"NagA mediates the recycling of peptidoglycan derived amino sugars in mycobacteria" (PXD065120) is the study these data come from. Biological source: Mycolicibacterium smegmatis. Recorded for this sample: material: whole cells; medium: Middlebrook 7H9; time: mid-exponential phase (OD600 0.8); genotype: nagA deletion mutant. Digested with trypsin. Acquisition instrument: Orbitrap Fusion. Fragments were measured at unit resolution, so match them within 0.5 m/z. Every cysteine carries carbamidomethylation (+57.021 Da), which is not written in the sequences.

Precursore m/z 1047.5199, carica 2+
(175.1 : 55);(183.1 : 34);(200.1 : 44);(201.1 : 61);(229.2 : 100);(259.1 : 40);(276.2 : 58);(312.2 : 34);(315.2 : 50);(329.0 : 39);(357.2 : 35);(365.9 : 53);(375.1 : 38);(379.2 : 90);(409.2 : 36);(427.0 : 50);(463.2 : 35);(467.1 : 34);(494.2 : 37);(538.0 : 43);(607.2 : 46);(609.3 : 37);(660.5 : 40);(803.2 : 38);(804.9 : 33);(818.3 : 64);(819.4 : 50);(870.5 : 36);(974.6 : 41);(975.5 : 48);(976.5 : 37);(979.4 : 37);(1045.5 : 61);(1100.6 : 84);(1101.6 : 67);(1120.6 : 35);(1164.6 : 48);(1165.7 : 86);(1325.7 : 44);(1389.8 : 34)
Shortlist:
#1 VEFQSGGPGAPALYLLDGM[+15.9949]R | highly likely
Calculated mass: 2093.0252 Da
Error: +0.0 ppm
Intensity explained: 24%
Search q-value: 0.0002
Protein match: Esterase (MSMEI_6230, I7GFQ8)
Species: Mycolicibacterium smegmatis
Stretches of unproven order: V1-E2, F3-G7, P8-A10, P11-L15, G18-M19
Ions assigned:
175.1: y1
201.1: a2
229.2: b2
379.2: y3
494.2: y4
607.2: y5
1164.6: y10
1389.8: y13